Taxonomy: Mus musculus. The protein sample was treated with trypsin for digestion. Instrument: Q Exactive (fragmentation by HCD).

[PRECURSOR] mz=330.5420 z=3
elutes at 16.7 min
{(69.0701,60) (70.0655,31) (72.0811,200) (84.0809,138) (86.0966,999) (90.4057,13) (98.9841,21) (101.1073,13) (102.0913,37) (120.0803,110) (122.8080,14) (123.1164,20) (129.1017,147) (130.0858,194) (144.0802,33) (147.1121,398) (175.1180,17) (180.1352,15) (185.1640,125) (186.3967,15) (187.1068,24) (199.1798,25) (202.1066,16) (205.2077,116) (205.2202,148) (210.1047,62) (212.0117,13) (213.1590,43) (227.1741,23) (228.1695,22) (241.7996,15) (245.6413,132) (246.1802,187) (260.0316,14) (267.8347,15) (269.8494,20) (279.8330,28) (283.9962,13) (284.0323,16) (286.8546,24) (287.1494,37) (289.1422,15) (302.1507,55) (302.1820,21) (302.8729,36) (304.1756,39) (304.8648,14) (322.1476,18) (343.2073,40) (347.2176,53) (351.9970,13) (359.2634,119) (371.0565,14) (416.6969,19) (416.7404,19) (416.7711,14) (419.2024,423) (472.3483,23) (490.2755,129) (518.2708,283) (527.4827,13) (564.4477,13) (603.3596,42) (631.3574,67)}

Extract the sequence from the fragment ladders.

With a charge of 3+, the precursor at m/z 330.5420 amounts to 988.604 Da as a neutral molecule.

y-ion series, C-terminus onward, starting at 19.018 (water plus a proton):
y1 147.1121: +128.0943 = K
y2 246.1802: +99.0681 = V
y3 359.2634: +113.0832 = L/I
y4 472.3483: +113.0849 = L/I
The last y ion falls 517.26 short of MH+, which corresponds to a gap, not read here

Beginning at a proton (1.007), read the b ions from the N-terminus:
b2 304.1756: +303.1683 = possibly F + R
b3 419.2024: +115.0268 = D
b4 518.2708: +99.0684 = V
b5 631.3574: +113.0866 = L/I
Last b ion to MH+ minus water: 340.24 = a gap, not read here

What the steps support is {303.1683}DVLLVK; they leave the rest open. I and L are not distinguished.

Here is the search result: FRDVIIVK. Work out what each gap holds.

303.1683 Da is FR, whose residues add up to 303.170.
Peptide mass: 988.607 Da (calculated).

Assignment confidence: near certain, 99%
Matched peaks: 147.1121 y1 | 246.1802 y2 | 359.2634 y3 | 180.1352 y3++ | 472.3483 y4 | 304.1756 b2 | 419.2024 b3 | 210.1047 b3++ | 518.2708 b4 | 631.3574 b5 | 129.1017 y1-H2O | 130.0858 y1-NH3 | 228.1695 y2-H2O | 287.1494 b2-NH3 | 144.0802 b2-NH3++ | 490.2755 a4 | 603.3596 a5 | 185.1640 internal-VI-CO | 199.1798 internal-II-CO | 213.1590 internal-VI | 227.1741 internal-II | 72.0811 imm(V) | 84.0809 imm(K-NH3) | 86.0966 imm(L/I) | 101.1073 imm(K) | 120.0803 imm(F)